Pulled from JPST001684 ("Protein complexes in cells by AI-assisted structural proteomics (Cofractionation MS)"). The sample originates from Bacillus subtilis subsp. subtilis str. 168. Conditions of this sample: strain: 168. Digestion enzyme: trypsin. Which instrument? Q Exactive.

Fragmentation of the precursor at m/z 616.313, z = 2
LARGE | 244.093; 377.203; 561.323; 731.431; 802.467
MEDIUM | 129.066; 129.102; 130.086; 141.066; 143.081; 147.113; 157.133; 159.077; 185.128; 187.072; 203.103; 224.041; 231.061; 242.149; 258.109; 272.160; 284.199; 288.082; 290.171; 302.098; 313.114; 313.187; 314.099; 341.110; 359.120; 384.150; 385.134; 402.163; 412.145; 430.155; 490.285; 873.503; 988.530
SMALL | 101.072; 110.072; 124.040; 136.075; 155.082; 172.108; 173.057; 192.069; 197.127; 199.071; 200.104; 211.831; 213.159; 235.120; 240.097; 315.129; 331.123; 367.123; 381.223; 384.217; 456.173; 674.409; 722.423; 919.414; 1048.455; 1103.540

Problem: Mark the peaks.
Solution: y1 147.113, y2 290.171, y3 377.203, y4 490.285, y5 561.323, y6 674.409, y7 731.431, y8 802.467, y9 873.503, y10 988.530, b2 129.066, b3 244.093, b4 359.120, b5 430.155, y1-H2O 129.102, y1-NH3 130.086, y2-H2O 272.160, b4-H2O 341.110, b5-H2O 412.145, a2 101.072, a4 331.123, a5 402.163, internal-AA 143.081, internal-LA-CO 157.133, internal-DA-CO 159.077, internal-GD 173.057, internal-LA 185.128, internal-DA 187.072, internal-AAG 200.104, internal-DD 231.061, internal-AGL 242.149, internal-DAA 258.109, internal-GDD 288.082, internal-DDA 302.098, internal-AAGL 313.187, internal-DAAG 315.129

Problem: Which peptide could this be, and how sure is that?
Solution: AGDDAAGLAISE[Methyl]K
Probability: 0.90

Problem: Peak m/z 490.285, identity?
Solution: The signal at m/z 490.285 corresponds to y4, namely the last 4 residues (ISEK), charge 1+.

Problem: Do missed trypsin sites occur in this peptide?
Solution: No missed cleavages.

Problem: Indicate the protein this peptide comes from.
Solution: Flagellin (hag, P02968), residues 39 to 51.

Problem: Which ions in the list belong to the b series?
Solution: b2, b3, b4 and b5.